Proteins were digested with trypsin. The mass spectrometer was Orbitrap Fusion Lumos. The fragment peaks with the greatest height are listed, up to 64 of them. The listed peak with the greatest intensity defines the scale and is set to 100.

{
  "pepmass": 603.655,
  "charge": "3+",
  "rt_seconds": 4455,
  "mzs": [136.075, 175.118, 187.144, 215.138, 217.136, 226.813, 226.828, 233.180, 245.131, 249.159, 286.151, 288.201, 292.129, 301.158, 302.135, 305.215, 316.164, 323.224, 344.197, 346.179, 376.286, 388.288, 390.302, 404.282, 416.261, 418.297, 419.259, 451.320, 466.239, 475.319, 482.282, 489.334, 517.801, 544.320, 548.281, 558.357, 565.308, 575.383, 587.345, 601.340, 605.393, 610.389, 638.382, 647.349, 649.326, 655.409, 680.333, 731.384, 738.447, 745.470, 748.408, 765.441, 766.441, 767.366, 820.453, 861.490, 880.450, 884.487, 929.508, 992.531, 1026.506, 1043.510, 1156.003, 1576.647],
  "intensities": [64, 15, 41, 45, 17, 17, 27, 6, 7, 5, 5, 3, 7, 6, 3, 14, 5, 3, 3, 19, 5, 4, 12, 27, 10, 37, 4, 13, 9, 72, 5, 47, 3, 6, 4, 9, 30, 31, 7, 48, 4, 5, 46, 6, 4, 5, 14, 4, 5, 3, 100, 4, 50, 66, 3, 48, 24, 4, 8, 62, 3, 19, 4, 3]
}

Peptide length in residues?
12 amino acid residues.

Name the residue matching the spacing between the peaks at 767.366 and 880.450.
Subtraction gives 113.084, which matches the residue mass of leucine or isoleucine (L/I) (113.084).

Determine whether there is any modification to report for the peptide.
Affirmative: a TMTpro tag on the N-terminus.

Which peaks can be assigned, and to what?
mz,ion
175.118,y1
466.239,y3
565.308,y4
680.333,y5
767.366,y6
880.450,y7
1043.510,y8
404.282,b1
475.319,b2
638.382,b3
766.441,b4
929.508,b5
286.151,y2-17
548.281,y4-17
376.286,a1
610.389,a3
738.447,a4
302.135,SDV internal
136.075,imm(Y)
305.215,cleaved tag

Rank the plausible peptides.
(+304.21)-VAYQYLSDVYQR
Assignment confidence: very strong, 99%